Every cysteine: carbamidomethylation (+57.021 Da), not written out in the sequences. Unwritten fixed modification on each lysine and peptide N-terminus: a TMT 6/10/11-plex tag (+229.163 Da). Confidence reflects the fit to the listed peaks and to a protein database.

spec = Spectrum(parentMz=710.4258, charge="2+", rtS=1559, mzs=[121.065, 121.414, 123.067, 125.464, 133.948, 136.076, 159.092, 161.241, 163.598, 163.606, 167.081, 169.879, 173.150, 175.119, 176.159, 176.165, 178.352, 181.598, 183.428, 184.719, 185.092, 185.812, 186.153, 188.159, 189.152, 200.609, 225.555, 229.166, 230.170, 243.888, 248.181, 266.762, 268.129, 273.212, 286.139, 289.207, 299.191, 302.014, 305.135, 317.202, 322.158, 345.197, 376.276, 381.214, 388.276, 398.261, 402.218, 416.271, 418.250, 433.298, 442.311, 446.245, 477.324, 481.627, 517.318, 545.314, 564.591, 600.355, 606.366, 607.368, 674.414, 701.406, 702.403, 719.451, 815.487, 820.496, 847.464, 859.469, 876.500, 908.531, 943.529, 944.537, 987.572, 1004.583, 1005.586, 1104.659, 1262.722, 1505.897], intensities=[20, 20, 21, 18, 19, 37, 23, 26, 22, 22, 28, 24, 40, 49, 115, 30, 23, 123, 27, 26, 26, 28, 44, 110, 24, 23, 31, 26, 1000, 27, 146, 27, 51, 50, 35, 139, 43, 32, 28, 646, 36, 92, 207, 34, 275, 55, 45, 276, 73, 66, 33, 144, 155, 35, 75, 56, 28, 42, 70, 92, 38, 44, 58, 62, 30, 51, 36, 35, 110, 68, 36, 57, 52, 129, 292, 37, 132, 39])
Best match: SVPSTLETK
ID confidence: 99%
Modifications: only the fixed ones
Elemental formula: C57[13C]8H112N12[15N]2O20
Precursor error: -1.1 ppm
Explained intensity: 51%
Cleavages seen: 7 of 8
Protein match: Type II brain 4.1 minor isoform (Q9JMB2)
Protein positions: 651-659
Species: Rattus norvegicus
Neutral mass: 1418.837 Da
Stretches of unproven order: P3-S4
Peaks accounted for:
230.170 whole tag
268.129 internal-PST-H2O
286.139 internal-PST
289.207 a1
317.202 b1
376.276 y1
388.276 a2
398.261 b2-H2O
416.271 b2
477.324 y2
600.355 b4
606.366 y3
701.406 b5
719.451 y4
820.496 y5
943.529 b7
1004.583 y7

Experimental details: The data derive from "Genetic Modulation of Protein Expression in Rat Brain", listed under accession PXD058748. organism=Rattus norvegicus. Sample conditions: material: whole brain. Digestion was done with trypsin. Fragmentation: HCD; instrument: Orbitrap Fusion.